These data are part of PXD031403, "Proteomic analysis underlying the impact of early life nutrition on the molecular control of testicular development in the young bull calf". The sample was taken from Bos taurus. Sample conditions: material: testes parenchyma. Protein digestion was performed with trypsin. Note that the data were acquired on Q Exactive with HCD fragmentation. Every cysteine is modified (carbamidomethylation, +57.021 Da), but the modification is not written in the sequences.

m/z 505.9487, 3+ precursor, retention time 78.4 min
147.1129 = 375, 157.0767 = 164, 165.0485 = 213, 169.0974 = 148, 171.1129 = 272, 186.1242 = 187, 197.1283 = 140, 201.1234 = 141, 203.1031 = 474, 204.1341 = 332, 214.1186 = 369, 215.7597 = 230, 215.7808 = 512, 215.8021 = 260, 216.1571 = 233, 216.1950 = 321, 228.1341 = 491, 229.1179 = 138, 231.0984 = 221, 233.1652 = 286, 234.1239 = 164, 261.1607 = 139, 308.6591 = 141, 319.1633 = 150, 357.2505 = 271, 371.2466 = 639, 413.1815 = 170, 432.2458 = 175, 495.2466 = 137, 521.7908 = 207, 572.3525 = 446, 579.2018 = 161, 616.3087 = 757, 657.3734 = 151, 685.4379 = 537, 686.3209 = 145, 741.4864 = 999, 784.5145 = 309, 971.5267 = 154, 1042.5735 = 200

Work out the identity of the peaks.
- y1, 147.1129
- y3, 357.2505
- y5, 657.3734
- y8, 971.5267
- y9, 1042.5735
- y9²⁺, 521.7908
- b2, 214.1186
- a2, 186.1242

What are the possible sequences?
VNFLASNLHYPLK
Certainty: confident, 99%